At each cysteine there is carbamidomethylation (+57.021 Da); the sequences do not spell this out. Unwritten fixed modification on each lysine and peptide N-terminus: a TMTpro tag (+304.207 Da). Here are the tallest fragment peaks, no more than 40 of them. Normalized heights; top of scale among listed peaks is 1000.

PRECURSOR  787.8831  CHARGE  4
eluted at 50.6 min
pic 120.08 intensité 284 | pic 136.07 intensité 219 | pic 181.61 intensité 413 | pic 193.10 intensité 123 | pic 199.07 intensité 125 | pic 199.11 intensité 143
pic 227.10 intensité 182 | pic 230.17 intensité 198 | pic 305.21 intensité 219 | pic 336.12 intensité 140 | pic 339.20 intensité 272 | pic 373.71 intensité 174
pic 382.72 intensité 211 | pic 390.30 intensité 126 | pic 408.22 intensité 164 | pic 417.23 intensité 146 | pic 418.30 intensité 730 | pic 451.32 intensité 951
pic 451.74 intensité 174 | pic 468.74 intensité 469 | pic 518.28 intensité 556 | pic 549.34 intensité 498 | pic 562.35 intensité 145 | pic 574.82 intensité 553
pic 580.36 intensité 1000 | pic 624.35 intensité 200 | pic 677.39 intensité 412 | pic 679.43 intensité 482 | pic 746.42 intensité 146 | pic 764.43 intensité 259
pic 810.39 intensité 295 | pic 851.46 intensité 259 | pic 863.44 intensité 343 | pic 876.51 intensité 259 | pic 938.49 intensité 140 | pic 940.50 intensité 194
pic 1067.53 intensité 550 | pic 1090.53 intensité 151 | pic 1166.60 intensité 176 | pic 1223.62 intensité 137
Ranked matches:
#1 IMQSSSEVGYDAM(ox)AGDFVNM(ox)VEK | 0.99
PTMs: oxidation on M13 and oxidation on M20
Formula: C122[13C]14H216N28[15N]4O46S3
Explained intensity: 60%
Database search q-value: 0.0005
Protein's organism: Homo sapiens
Residues whose order the peaks leave open: Y10-V18, N19-M20
Fragment assignments: 120.08 -> F immonium; 136.07 -> Y immonium; 305.21 -> cleaved tag; 336.12 -> int GYD; 390.30 -> a1; 418.30 -> b1; 451.32 -> y1; 549.34 -> b2; 562.35 -> y2-H2O; 580.36 -> y2; 677.39 -> b3; 679.43 -> y3; 746.42 -> b4-H2O; 764.43 -> b4; 851.46 -> b5; 876.51 -> y5-CH4SO; 938.49 -> b6; 940.50 -> y5; 1067.53 -> b7; 1166.60 -> b8; 1223.62 -> b9

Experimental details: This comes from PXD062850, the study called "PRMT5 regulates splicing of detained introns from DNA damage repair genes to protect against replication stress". The sample under study is from Homo sapiens. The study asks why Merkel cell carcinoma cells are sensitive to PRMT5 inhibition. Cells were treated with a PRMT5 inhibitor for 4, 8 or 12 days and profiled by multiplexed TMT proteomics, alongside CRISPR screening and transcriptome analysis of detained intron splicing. Conditions of this sample: material: Merkel cell carcinoma cells. Protein digestion was performed with trypsin. The instrument was Orbitrap Eclipse, and the fragmentation method was HCD.